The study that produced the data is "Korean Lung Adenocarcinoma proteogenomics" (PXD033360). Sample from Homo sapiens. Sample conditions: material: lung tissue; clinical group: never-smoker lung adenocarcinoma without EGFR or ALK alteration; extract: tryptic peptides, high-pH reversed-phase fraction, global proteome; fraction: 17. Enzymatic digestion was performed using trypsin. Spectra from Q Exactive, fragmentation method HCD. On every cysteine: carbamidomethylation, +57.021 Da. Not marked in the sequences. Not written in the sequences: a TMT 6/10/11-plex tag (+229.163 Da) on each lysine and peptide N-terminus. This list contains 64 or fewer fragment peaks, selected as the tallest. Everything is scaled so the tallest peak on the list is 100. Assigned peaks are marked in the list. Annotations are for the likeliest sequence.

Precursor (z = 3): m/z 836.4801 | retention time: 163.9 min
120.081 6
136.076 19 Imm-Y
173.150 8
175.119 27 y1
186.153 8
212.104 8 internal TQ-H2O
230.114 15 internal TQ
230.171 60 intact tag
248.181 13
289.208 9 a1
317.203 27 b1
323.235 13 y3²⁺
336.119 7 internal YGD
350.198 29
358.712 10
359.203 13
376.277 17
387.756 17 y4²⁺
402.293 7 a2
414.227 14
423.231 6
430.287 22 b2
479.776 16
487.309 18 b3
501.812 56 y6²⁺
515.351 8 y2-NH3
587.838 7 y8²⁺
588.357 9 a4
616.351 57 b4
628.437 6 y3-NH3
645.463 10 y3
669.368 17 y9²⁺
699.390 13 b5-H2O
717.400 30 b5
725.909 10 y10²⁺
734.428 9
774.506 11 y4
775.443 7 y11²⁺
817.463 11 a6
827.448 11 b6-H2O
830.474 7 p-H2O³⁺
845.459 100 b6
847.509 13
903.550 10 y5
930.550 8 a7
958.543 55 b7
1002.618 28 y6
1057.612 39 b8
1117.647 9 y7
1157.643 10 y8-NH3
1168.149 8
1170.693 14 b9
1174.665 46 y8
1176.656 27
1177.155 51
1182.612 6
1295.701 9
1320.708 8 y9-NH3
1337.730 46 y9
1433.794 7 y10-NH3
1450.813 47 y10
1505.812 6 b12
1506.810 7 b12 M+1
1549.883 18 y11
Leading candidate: SLGETQLVLYGDVEELKR
Chance of being right: 90%
Modifications: only the fixed ones | Molecular formula: C106[13C]8H189N25[15N]2O35 | Theoretical neutral mass: 2506.4048 Da | Explained intensity: 79% | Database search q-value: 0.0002 | Neutral mass: 2506.418 Da